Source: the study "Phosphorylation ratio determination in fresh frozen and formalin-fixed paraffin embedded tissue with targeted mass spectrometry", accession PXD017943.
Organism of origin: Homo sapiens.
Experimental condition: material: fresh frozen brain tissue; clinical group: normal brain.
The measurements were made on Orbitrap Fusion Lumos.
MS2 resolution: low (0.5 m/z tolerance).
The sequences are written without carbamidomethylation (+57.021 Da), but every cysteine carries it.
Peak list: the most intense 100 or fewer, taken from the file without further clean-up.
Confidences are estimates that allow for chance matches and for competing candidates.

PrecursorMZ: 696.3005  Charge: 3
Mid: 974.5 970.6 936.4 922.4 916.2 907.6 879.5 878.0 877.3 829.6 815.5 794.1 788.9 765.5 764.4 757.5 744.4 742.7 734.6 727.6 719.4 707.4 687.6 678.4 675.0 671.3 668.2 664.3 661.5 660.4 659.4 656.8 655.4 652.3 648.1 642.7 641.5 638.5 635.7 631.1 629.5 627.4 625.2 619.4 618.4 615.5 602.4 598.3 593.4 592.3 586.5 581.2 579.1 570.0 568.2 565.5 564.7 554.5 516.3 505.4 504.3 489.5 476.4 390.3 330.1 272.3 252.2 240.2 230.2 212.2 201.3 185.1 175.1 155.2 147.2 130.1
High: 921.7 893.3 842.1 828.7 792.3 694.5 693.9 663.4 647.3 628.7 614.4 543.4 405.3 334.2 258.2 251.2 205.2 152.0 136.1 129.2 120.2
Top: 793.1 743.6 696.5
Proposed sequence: FGEAVVARPGS[+79.9663]GDGDSDQSR, probability 99%
Modified residues: phosphorylation on S11
Monoisotopic mass: 2085.8753 Da
Precursor error: +2.1 ppm
Share of listed intensity explained: 18%
Observed mass: 2085.880 Da
Peak labels: 120.2 is imm(F), 175.1 is y1, 205.2 is b2, 334.2 is b3, 390.3 is y3, 405.3 is b4, 504.3 is b5, 592.3 is y5, 707.4 is y6 or y13^2, 764.4 is y7, 828.7 is y17-H3PO4^2, 842.1 is y16^2, 879.5 is y8, 921.7 is y19-H3PO4^2, 936.4 is y9, 970.6 is y19^2